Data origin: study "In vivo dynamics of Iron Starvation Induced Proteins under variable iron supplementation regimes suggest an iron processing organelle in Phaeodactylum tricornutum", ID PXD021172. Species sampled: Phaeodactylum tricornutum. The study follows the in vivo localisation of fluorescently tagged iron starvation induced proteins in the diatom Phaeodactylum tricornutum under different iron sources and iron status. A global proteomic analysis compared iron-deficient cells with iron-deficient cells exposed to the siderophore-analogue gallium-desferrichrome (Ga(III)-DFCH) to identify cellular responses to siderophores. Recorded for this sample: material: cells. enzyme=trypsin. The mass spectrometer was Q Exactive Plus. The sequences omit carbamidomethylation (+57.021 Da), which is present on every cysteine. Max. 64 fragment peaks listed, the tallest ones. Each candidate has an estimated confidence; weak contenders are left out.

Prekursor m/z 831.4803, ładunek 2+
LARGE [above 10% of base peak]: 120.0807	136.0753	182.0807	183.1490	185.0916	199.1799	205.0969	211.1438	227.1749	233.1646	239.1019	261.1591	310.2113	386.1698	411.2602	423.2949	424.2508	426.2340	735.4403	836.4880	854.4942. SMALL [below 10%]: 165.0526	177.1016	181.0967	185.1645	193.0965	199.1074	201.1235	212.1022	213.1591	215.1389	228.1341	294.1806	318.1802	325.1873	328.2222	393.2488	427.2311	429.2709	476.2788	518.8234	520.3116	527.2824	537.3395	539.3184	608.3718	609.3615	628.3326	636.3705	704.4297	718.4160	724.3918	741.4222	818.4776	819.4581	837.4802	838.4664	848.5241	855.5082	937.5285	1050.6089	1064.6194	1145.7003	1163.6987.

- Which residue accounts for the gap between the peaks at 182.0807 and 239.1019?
  Gap 57.0212: glycine (G), residue mass 57.0215.

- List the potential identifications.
  LITTPTLNPIVIFGY (confidence 0.99)

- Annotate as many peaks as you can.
  y1 +Y at 182.0807 | y2 +G at 239.1019 | y3 +F at 386.1698 | b2 +LI at 227.1749 | b3 +T at 328.2222 | b4 +T at 429.2709 | b8 at 854.4942 | b11 +PIV at 1163.6987 | b3-H2O at 310.2113 | b4-H2O at 411.2602 | b6-H2O at 609.3615 | b8-H2O at 836.4880 | a2 at 199.1799 | int(FG-CO) at 177.1016 | int(TP-H2O) at 181.0967 | int(PI-CO) at 183.1490 | int(IV-CO) at 185.1645 | int(TP) at 199.1074 | int(FG) at 205.0969 | int(PI) at 211.1438 | int(NP) at 212.1022 | int(IV) at 213.1591 | int(IT) at 215.1389 | int(LN) at 228.1341 | int(IF-CO) at 233.1646 | int(IF) at 261.1591 | int(IFG) at 318.1802 | int(LNP) at 325.1873 | int(PIVI) at 423.2949 | int(NPIV) at 424.2508 | int(PTLN) at 426.2340 | int(PTLNPI) at 636.3705 | immonium F at 120.0807 | immonium Y at 136.0753

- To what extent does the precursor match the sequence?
  theoretical_mz=831.4793; error=+1.2 ppm.